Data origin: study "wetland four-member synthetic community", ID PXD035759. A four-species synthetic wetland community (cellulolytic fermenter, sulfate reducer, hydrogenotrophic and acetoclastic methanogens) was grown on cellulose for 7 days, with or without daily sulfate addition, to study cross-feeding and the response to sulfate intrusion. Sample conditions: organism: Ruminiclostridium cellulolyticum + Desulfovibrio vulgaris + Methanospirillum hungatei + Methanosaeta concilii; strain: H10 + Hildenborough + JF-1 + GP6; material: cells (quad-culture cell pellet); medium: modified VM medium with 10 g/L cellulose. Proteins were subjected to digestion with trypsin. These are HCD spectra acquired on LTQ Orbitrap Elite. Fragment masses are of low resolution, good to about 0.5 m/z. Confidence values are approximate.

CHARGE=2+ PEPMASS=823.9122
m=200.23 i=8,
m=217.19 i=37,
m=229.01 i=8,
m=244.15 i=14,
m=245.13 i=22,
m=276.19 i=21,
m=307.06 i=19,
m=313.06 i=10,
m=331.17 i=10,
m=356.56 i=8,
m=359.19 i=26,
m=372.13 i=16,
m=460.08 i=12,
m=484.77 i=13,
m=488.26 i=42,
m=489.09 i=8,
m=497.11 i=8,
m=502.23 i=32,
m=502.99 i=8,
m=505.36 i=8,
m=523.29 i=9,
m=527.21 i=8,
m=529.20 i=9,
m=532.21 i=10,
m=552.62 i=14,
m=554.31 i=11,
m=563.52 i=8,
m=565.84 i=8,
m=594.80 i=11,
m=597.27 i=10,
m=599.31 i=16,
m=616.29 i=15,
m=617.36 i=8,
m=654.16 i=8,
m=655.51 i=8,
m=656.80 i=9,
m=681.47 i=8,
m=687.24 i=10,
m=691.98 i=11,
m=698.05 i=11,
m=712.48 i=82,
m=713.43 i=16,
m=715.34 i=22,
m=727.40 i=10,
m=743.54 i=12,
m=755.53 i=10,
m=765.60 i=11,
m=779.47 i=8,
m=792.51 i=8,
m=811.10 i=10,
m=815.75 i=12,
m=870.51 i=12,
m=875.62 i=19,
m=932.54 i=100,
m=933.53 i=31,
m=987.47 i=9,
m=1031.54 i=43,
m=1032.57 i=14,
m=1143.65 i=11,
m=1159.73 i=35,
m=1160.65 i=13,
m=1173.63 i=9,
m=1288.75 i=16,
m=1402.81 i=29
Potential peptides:
1. PFNEQVGYPLPETR | 99%
Modifications: none | Monoisotopic mass: 1645.8100 Da | Matched intensity: 60% | Cleavages seen: 9 of 13 | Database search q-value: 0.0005 | Source protein: Zn-dependent hydrolase of the beta-lactamase fold protein (Ccel_1093, B8HZV2) | Residues: 25-38 | Measured neutral mass: 1645.810 Da | Specificity: one end was not made by the enzyme | Order not fixed by the main ion series: P1-F2, P9-L10, P11-E12, T13-R14
Annotation:
m=200.23 i=8 [?],
m=217.19 i=37 [a2],
m=229.01 i=8 [?],
m=244.15 i=14 [?],
m=245.13 i=22 [b2],
m=276.19 i=21 [y2],
m=307.06 i=19 [?],
m=313.06 i=10 [?],
m=331.17 i=10 [a3],
m=356.56 i=8 [?],
m=359.19 i=26 [b3],
m=372.13 i=16 [?],
m=460.08 i=12 [?],
m=484.77 i=13 [?],
m=488.26 i=42 [b4],
m=489.09 i=8 [b4 isotope],
m=497.11 i=8 [?],
m=502.23 i=32 [y4],
m=502.99 i=8 [?],
m=505.36 i=8 [?],
m=523.29 i=9 [?],
m=527.21 i=8 [?],
m=529.20 i=9 [?],
m=532.21 i=10 [?],
m=552.62 i=14 [?],
m=554.31 i=11 [?],
m=563.52 i=8 [?],
m=565.84 i=8 [?],
m=594.80 i=11 [?],
m=597.27 i=10 [?],
m=599.31 i=16 [b5-NH3],
m=616.29 i=15 [b5],
m=617.36 i=8 [b5 isotope],
m=654.16 i=8 [?],
m=655.51 i=8 [?],
m=656.80 i=9 [?],
m=681.47 i=8 [?],
m=687.24 i=10 [?],
m=691.98 i=11 [?],
m=698.05 i=11 [?],
m=712.48 i=82 [y6],
m=713.43 i=16 [y6 isotope],
m=715.34 i=22 [b6],
m=727.40 i=10 [?],
m=743.54 i=12 [?],
m=755.53 i=10 [?],
m=765.60 i=11 [?],
m=779.47 i=8 [?],
m=792.51 i=8 [?],
m=811.10 i=10 [?],
m=815.75 i=12 [?],
m=870.51 i=12 [?],
m=875.62 i=19 [y7],
m=932.54 i=100 [y8],
m=933.53 i=31 [y8 isotope],
m=987.47 i=9 [?],
m=1031.54 i=43 [y9],
m=1032.57 i=14 [?],
m=1143.65 i=11 [?],
m=1159.73 i=35 [y10],
m=1160.65 i=13 [y10 isotope],
m=1173.63 i=9 [?],
m=1288.75 i=16 [y11],
m=1402.81 i=29 [y12]